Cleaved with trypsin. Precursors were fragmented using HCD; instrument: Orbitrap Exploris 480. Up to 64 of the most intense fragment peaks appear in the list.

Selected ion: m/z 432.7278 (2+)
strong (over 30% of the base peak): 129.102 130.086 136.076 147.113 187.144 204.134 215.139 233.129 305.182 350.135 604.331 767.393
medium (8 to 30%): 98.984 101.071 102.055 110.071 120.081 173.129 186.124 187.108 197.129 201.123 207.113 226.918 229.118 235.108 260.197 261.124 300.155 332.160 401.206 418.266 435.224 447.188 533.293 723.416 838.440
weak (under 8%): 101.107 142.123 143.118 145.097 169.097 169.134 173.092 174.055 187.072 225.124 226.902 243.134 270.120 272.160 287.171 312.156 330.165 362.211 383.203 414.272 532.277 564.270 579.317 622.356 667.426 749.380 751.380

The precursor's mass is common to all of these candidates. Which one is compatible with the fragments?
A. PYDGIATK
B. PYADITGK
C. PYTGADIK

Option B. Matched b and y ions stand at 4 for A, 10 for B and 5 for C.

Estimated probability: 0.99
Fragment annotation:
mz,ion
147.113,y1
204.134,y2
305.182,y3
418.266,y4
533.293,y5
604.331,y6
767.393,y7
261.124,b2
332.160,b3
447.188,b4
129.102,y1-18
130.086,y1-17
186.124,y2-18
187.108,y2-17
287.171,y3-18
201.123,y4-17^2
749.380,y7-18
233.129,a2
187.072,internal AD
187.144,internal IT-28
197.129,internal IT-18
207.113,internal YA-28
215.139,internal IT
229.118,internal DI
235.108,internal YA
272.160,internal ITG
300.155,internal ADI
312.156,internal DIT-18
330.165,internal DIT
350.135,internal YAD
401.206,internal ADIT
101.107,immonium K
136.076,immonium Y